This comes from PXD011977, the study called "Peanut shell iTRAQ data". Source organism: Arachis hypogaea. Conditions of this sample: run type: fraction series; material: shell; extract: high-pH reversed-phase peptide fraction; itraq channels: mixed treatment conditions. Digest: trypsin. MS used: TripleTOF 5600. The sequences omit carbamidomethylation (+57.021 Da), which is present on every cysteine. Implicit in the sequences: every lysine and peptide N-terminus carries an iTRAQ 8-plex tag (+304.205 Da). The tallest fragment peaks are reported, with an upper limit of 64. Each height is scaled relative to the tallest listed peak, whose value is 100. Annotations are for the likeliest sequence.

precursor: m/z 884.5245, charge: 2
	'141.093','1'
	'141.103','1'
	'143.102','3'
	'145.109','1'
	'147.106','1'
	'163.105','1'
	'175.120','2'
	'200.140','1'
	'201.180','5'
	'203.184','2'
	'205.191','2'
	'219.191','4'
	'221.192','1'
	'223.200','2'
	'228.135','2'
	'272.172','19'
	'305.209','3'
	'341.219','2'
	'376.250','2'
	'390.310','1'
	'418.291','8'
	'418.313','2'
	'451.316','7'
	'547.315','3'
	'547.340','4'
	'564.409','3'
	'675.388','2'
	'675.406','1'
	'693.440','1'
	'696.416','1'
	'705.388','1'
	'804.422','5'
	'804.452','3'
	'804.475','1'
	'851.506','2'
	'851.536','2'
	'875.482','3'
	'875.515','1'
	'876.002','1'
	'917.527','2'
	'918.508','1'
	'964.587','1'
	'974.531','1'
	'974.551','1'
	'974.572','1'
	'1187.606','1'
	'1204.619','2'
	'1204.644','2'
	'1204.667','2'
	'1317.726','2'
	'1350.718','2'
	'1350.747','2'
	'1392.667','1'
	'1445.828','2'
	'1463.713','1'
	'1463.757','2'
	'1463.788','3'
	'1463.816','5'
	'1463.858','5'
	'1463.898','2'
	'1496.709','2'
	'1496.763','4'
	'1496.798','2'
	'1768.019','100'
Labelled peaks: 451.316 = y1, 564.409 = y2, 693.440 = y3, 851.506 = y5, 964.587 = y6, 547.315 = y7(2+), 1350.747 = y9, 418.291 = b1, 547.340 = b2, 675.406 = b3, 804.452 = b4, 917.527 = b5, 974.551 = b6, 1204.644 = b8, 1317.726 = b9, 1204.667 = y8-17, 1187.606 = b8-17, 875.515 = precursor-18(2+), 876.002 = precursor-17(2+)
Sequence: IEQELGTEIK (0.95)
Modified residues: only the fixed ones | Matched intensity: 18% | Cleavages seen: 9 of 9 | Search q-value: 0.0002